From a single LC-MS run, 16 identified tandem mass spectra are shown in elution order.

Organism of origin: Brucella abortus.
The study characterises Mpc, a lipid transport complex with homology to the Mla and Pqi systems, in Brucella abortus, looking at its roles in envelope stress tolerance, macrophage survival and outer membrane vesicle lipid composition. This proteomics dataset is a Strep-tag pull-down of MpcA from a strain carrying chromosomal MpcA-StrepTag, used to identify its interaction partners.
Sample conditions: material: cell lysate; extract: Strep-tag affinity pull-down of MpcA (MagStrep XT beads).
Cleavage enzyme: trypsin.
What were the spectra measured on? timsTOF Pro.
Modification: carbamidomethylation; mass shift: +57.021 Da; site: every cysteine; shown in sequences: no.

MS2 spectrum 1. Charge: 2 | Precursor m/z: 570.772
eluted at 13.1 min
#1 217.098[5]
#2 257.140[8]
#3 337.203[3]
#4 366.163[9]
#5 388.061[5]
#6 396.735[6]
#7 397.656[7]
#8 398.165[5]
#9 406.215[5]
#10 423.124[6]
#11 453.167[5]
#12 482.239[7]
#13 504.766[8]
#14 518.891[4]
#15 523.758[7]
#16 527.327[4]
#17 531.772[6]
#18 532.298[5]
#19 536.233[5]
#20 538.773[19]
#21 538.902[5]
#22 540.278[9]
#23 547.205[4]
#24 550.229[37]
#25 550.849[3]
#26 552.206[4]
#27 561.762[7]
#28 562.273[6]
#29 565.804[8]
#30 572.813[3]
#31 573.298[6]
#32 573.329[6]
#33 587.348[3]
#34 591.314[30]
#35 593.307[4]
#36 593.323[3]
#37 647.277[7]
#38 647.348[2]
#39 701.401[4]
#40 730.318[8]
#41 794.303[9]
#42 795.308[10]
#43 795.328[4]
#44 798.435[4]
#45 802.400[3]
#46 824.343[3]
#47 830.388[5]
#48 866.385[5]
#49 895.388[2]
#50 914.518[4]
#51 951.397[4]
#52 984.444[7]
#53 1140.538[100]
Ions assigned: 591.314: y5 | 984.444: y8 +YDD | 550.229: b4 | 647.277: b5 +P | 794.303: b6 +M(ox) | 397.656: b6^2 | 573.298: y5-H2O | 538.773: prec-CH4SO^2 | 561.762: prec-H2O^2 | 1140.538: prec
Call: RYDDPM(ox)VTK
Conf.: 0.98
Alternatives: -

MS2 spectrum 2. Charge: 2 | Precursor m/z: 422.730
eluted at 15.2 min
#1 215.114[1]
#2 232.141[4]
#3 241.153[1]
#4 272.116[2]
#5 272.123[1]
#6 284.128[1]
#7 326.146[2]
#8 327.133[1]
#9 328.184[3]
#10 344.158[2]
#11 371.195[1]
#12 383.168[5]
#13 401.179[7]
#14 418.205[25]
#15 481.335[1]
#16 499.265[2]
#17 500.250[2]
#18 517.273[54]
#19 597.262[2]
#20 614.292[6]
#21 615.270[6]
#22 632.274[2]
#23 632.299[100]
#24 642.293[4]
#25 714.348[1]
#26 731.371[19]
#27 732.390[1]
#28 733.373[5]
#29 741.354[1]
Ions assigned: 232.141: y2 +GR | 418.205: y4 +GE | 517.273: y5 +V | 632.299: y6 +D | 731.371: y7 +V | 328.184: b3 +LVD | 215.114: y2-NH3 | 344.158: y3-NH3 | 401.179: y4-NH3 | 499.265: y5-H2O | 500.250: y5-NH3 | 614.292: y6-H2O | 615.270: y6-NH3 | 714.348: y7-NH3 | 272.123: int. DVG | 371.195: int. VDVG
Call: LVDVGEGR
Conf.: 0.99
Alternatives: -

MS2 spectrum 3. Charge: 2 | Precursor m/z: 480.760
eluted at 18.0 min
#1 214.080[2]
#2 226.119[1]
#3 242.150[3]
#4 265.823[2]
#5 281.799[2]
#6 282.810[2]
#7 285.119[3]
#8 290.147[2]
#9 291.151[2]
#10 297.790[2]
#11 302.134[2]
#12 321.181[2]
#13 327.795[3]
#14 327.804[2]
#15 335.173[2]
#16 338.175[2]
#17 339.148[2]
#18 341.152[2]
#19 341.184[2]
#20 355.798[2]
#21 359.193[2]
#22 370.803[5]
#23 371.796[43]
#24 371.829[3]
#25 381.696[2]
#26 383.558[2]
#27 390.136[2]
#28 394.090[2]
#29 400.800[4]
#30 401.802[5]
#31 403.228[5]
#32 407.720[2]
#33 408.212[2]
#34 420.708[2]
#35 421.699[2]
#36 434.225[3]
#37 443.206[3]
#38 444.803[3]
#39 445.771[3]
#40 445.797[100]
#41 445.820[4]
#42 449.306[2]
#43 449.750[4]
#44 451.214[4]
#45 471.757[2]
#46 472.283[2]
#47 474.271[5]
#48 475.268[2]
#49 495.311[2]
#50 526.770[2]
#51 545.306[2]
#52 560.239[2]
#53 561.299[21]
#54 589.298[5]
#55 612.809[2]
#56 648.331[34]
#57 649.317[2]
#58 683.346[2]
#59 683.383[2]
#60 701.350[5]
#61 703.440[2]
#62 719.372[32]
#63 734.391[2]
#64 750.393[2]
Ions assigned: 290.147: y2 +DR | 403.228: y3 +I | 474.271: y4 +A | 561.299: y5 +S | 648.331: y6 +S | 719.372: y7 +A | 242.150: b3 +AGL | 701.350: y7-H2O | 407.720: y8-H2O^2 | 408.212: y8-NH3^2 | 471.757: prec-H2O^2 | 359.193: int. LASS
Call: AGLASSAIDR
Conf.: 0.99
Alternatives: -

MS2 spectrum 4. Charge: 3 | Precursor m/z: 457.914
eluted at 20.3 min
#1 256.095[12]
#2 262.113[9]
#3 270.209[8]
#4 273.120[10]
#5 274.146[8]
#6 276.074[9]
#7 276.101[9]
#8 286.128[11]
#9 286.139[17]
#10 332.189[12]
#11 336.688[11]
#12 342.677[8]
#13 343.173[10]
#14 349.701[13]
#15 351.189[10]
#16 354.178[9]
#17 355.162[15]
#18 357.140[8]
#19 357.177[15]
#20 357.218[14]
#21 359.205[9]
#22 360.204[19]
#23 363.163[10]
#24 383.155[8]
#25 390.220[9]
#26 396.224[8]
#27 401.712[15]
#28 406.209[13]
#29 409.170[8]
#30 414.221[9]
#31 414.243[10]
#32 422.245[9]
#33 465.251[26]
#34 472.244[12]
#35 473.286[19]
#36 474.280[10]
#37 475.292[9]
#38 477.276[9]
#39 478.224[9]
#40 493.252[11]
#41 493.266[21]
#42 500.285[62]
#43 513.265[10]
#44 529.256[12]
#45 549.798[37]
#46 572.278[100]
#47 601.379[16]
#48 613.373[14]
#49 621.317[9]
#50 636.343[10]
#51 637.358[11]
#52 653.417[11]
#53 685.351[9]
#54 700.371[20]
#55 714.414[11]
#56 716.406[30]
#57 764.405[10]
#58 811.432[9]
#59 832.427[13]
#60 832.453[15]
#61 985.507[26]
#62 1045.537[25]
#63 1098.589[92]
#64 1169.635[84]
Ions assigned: 360.204: y3 +NAR | 572.278: y5 +DP | 700.371: y6 +K | 985.507: y9 +GDL | 493.252: y9^2 | 1098.589: y10 +L | 549.798: y10^2 | 1169.635: y11 +A | 343.173: y3-NH3 | 286.139: int. LGD | 357.177: int. ALGD
Call: TTALGDLKDPNAR
Conf.: 0.98
Alternatives: -

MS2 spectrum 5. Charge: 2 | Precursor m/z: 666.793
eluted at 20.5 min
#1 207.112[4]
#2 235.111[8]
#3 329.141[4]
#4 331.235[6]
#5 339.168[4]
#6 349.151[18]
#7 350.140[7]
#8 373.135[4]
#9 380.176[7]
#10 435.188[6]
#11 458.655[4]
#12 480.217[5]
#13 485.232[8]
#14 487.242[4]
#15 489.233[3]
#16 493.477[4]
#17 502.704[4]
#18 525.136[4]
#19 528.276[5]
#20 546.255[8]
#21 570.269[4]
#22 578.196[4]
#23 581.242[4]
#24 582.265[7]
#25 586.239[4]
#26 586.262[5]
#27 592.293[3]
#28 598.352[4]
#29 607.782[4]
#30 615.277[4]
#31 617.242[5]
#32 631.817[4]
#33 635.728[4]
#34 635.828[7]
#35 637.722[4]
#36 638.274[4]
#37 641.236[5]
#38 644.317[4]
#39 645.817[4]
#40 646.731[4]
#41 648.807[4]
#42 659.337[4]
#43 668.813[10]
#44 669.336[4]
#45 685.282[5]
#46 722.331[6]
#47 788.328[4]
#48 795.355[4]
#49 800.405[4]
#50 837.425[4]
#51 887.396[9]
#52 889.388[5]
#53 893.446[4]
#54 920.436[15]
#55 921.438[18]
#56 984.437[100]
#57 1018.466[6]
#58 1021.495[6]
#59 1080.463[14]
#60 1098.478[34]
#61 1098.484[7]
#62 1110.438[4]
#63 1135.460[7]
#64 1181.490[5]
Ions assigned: 570.269: y4 | 685.282: y5 +D | 887.396: y7 +TT | 984.437: y8 +P | 1098.478: y9 +N | 235.111: b2 +YA | 349.151: b3 +N | 435.188: y7-H2O^2 | 920.436: y8-CH4SO | 1080.463: y9-H2O | 207.112: a2
Call: YANPTTDM(ox)FEK
Conf.: 0.99
Alternatives: -

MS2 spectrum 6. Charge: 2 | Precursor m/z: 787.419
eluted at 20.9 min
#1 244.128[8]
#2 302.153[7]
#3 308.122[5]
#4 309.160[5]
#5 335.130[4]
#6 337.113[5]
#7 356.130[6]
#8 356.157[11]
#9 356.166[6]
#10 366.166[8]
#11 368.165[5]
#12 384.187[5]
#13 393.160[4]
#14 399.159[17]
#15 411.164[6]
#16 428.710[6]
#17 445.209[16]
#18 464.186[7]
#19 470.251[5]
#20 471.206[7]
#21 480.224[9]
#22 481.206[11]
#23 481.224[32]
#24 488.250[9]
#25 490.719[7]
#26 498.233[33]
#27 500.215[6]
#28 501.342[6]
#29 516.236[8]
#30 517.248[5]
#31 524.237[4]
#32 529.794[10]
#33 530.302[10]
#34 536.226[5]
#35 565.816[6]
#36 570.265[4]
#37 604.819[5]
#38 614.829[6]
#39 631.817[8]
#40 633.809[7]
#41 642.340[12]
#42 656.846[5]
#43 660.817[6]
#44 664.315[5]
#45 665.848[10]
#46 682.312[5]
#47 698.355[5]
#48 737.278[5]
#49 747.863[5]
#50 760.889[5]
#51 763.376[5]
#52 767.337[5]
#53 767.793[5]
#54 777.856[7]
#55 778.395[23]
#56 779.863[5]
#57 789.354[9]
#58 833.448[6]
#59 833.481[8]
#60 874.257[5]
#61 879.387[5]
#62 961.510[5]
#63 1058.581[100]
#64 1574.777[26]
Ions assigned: 833.481: y8 | 1058.581: y10 +PQ | 529.794: y10^2 | 665.848: y13^2 +NSA | 244.128: b3 +GSV | 445.209: b5 +NS | 516.236: b6 +A | 656.846: y13-H2O^2 | 498.233: b6-H2O | 778.395: prec-H2O^2 | 384.187: int. SAPQ
Call: GSVNSAPQASNVTTLK
Conf.: 0.90
Alternatives: -

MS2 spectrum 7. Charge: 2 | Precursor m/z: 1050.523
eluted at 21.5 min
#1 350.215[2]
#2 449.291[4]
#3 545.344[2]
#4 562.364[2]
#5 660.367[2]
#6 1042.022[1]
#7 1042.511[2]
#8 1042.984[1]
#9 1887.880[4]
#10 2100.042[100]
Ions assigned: 545.344: y4 | 660.367: y5 +D | 1887.880: y17 | 350.215: b3 +IVH | 449.291: b4 +V | 562.364: b5 +I | 1042.022: prec-NH3^2 | 2100.042: prec
Call: IVHVIGTTGCSAEDDEKIR
Conf.: 0.90
Alternatives: -

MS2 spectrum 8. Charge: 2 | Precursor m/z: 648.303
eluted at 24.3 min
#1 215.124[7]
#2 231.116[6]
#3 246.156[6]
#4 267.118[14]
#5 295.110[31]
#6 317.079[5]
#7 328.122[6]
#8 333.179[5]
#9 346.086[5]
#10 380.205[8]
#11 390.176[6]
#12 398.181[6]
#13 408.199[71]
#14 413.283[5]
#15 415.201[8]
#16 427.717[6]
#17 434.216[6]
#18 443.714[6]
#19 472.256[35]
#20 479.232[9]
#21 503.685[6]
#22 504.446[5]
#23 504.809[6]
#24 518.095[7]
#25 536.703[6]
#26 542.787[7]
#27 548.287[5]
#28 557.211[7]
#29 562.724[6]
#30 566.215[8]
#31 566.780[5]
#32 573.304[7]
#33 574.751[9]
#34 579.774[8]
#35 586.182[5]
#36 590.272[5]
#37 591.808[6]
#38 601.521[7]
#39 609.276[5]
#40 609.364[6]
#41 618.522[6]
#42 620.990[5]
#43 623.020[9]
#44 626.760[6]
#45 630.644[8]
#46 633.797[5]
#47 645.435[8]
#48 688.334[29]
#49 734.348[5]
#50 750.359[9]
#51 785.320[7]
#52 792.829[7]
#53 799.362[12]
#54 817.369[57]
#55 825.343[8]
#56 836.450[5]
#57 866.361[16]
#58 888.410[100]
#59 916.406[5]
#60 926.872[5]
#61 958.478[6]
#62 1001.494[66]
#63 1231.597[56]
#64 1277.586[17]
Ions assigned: 246.156: y2 +AR | 472.256: y4 +PE | 573.304: y5 +T | 688.334: y6 +D | 817.369: y7 +E | 888.410: y8 +A | 1001.494: y9 +L | 295.110: b2 +M(ox)F | 408.199: b3 +L | 479.232: b4 +A | 799.362: y7-H2O | 231.116: b2-CH4SO | 590.272: b5-H2O | 267.118: a2 | 380.205: a3
Call: M(ox)FLAEDTPEAR
Conf.: 0.99
Alternatives: -

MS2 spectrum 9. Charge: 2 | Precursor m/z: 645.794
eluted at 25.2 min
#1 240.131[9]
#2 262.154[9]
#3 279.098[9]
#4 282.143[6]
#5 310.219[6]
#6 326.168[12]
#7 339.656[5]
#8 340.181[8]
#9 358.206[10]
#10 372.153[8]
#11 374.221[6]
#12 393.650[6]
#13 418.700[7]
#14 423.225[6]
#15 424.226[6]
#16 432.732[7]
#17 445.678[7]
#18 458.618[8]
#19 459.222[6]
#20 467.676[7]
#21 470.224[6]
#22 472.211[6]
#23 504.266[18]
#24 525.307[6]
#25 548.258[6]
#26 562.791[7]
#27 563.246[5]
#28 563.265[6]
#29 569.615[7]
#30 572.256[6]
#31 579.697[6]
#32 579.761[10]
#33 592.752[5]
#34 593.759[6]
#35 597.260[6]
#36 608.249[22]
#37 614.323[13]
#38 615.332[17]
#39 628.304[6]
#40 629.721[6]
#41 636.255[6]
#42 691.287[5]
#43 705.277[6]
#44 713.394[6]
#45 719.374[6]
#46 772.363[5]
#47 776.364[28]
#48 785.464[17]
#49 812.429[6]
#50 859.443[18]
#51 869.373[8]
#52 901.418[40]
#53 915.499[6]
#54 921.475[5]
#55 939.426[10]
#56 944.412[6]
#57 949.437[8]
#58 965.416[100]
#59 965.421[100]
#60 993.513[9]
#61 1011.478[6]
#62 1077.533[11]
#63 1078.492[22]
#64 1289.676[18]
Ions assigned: 262.154: y2 +SR | 608.249: y5 +ACD | 965.416: y8 +PIM(ox) | 1078.492: y9 +I | 326.168: b3 +DPI | 423.225: b4 +P | 691.287: y6-CH4SO | 901.418: y8-CH4SO | 579.761: y10-NH3^2
Call: DPIPIM(ox)ACDSR
Conf.: 0.99
Alternatives: -

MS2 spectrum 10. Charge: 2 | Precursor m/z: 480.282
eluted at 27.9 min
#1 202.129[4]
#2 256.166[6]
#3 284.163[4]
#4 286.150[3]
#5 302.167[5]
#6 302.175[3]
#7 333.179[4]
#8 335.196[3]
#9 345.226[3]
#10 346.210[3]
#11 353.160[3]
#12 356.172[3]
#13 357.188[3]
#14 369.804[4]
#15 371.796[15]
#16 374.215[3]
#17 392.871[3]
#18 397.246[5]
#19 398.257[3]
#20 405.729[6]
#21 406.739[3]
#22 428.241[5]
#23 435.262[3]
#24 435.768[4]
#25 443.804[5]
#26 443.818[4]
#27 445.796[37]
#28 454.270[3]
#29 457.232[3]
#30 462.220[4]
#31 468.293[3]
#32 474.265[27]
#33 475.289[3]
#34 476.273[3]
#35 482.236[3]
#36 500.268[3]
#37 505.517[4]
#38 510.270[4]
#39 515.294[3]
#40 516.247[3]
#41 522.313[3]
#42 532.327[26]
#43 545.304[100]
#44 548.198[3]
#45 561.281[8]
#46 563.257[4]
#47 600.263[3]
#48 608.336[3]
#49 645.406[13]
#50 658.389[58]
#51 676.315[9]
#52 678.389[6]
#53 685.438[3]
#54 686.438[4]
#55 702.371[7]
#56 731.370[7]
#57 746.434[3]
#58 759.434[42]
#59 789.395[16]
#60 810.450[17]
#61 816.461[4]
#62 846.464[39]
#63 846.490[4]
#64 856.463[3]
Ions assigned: 474.265: y4 | 545.304: y5 +A | 658.389: y6 +I | 759.434: y7 +T | 846.464: y8 +S | 302.175: b3 +LST | 457.232: y4-NH3 | 284.163: b3-H2O | 397.246: b4-H2O | 256.166: int. IAA
Call: LSTIAALDR
Conf.: 0.99
Alternatives: -
Further peaks fit a co-eluting peptide: GILDVEDAK [z=2] - 333.179: y3 | 462.220: y4 | 676.315: y6 | 789.395: y7

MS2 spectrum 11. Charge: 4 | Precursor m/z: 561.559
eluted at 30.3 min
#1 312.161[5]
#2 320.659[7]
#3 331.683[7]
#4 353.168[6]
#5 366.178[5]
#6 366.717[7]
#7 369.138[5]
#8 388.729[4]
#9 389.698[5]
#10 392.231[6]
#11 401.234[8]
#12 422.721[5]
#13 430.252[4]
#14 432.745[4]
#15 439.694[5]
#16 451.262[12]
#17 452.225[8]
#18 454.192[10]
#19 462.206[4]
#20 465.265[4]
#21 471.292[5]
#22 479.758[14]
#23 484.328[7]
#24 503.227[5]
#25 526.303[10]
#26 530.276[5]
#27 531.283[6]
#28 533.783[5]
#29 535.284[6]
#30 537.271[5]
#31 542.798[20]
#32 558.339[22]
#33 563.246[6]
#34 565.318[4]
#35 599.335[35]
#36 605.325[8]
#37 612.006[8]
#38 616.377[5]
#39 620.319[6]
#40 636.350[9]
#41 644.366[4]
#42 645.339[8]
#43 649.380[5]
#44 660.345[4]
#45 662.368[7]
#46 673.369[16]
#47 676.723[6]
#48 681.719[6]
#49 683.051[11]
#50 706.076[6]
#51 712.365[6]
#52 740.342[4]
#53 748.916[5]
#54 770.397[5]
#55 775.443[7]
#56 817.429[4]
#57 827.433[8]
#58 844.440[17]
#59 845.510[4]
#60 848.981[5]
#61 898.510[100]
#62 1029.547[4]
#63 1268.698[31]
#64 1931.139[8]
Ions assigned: 558.339: y5 | 673.369: y6 +D | 401.234: y7^2 +K | 898.510: y8 +P | 542.798: y10^2 +AD | 599.335: y11^2 +I | 1268.698: y12 +A | 681.719: y19^3 | 392.231: y7-H2O^2 | 533.783: y10-H2O^2 | 530.276: b5-H2O | 844.440: b8-H2O | 422.721: b8-H2O^2 | 479.758: b9-NH3^2 | 1029.547: b10-NH3 | 452.225: int. HLSN | 526.303: int. PKDGK | 662.368: int. PIHLSN
Call: EAPIHLSNLAIADPKDGKPTR
Conf.: 0.90
Alternatives: -

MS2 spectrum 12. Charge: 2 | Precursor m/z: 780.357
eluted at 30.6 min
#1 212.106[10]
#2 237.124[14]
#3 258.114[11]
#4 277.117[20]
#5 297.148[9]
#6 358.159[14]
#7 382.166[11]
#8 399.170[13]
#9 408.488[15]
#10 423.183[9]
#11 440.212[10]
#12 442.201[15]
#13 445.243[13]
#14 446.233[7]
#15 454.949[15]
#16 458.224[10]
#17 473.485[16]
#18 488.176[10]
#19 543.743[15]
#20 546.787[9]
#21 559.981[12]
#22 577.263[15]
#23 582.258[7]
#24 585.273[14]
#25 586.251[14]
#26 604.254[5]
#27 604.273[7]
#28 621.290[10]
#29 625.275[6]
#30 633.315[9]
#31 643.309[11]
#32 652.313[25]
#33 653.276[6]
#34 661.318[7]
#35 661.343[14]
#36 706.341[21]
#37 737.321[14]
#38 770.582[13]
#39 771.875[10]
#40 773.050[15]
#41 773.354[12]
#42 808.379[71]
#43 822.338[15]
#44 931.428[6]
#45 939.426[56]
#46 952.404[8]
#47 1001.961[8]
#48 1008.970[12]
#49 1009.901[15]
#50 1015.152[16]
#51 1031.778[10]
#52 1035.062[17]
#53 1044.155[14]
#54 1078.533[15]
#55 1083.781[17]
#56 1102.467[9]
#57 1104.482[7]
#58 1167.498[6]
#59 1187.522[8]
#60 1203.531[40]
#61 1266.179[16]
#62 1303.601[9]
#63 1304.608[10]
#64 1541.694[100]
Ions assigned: 445.243: y5 | 808.379: y8 +SFE | 939.426: y9 +M | 1102.467: y10 +Y | 1203.531: y11 +T | 258.114: b2 +QE | 458.224: b4 +VT | 621.290: b5 +Y | 440.212: b4-H2O | 604.254: b5-NH3 | 822.338: b7-NH3
Call: QEVTYMSFEGGSPK
Conf.: 0.90
Alternatives: -

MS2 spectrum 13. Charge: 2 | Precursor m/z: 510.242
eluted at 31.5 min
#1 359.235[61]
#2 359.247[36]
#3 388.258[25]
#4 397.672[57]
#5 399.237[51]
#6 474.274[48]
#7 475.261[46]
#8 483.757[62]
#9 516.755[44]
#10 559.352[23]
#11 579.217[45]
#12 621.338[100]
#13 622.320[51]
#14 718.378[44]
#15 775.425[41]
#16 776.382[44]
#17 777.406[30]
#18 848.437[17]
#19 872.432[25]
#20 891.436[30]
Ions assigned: 359.235: y3 +IAR | 474.274: y4 +D | 621.338: y5 +F | 718.378: y6 +P | 775.425: y7 +G | 872.432: y8-H2O
Call: EDGPFDIAR
Conf.: 0.99
Alternatives: -

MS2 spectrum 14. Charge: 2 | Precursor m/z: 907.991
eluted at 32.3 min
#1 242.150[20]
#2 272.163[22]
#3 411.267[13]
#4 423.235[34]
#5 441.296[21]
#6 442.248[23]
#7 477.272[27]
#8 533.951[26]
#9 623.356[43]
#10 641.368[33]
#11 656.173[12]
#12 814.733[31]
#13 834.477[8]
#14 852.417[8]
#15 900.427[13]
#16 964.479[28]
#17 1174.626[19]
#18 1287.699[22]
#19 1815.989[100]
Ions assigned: 964.479: y8 | 1174.626: y10 +PL | 1287.699: y11 +L | 242.150: b2 +LQ | 641.368: b6 | 423.235: b4-H2O | 623.356: b6-H2O | 834.477: b8-NH3 | 272.163: int. ASL
Call: LQQASLPLLSNTNCKK
Conf.: 0.90
Alternatives: -

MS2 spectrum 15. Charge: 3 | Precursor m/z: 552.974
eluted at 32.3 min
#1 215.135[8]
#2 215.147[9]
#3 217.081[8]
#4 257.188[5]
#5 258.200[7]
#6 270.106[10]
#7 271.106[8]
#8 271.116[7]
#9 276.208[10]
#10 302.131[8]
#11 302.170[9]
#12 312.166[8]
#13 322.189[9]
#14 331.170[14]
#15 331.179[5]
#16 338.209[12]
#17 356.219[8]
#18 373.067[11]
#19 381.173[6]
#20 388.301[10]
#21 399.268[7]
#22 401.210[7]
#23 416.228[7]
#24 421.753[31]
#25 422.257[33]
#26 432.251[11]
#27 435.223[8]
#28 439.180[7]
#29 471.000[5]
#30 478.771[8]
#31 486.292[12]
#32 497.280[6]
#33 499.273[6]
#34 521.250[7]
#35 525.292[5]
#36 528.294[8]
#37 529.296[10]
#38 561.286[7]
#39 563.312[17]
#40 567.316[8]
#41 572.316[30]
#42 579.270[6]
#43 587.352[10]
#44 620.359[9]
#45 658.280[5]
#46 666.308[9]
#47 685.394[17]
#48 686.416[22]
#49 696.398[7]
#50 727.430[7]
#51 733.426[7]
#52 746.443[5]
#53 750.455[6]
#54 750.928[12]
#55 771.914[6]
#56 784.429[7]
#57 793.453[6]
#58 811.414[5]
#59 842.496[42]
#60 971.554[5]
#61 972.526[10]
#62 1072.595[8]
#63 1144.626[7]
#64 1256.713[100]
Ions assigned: 842.496: y7 | 421.753: y7^2 | 971.554: y8 +E | 1072.595: y9 +T | 572.316: y10^2 +A | 1256.713: y11 +L | 685.394: y12^2 +I | 793.453: y14^2 +SE | 529.296: y14^3 | 401.210: b4 | 727.430: y6-H2O | 528.294: y9-NH3^2 | 563.312: y10-H2O^2 | 784.429: y14-H2O^2 | 270.106: b3-H2O | 567.316: b6-H2O | 217.081: int. SE | 338.209: int. EIL-H2O | 356.219: int. EIL | 696.398: int. PEEVLK | 422.257: y7^2 13C
Call: ASEILATEPEEVLKK
Conf.: 0.99
Alternatives: -

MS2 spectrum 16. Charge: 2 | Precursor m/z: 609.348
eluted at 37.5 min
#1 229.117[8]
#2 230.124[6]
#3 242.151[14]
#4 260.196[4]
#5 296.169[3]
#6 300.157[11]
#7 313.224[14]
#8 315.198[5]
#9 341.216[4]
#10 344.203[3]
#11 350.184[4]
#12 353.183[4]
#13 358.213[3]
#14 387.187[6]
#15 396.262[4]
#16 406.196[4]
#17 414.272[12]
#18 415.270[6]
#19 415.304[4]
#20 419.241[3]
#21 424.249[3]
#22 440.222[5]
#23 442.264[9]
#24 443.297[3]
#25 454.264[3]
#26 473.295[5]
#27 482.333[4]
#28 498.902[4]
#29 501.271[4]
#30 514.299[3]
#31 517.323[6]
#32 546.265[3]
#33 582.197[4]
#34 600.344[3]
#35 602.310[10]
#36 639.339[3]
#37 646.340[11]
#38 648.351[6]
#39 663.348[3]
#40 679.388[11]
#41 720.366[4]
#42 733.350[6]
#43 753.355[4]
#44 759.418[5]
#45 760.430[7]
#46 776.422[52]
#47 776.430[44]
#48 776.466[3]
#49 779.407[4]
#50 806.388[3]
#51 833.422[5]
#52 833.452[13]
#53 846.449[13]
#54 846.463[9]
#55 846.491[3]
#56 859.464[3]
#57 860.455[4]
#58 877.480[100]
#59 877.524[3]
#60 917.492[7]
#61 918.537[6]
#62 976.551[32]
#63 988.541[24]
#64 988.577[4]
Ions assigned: 679.388: y5 | 776.430: y6 +P | 877.480: y7 +T | 976.551: y8 +V | 242.151: b3 +GAI | 341.216: b4 +V | 442.264: b5 +T | 759.418: y6-NH3 | 859.464: y7-H2O | 860.455: y7-NH3 | 424.249: b5-H2O | 313.224: a4 | 414.272: a5 | 600.344: prec-H2O^2 | 406.196: int. YEI
Call: GAIVTPYEIVR
Conf.: 0.90
Alternatives: -
Further peaks fit a co-eluting peptide: DIAASLGLAEEK [z=2] - 229.117: b2 | 300.157: b3 | 646.340: y6 | 846.463: y8 | 917.492: y9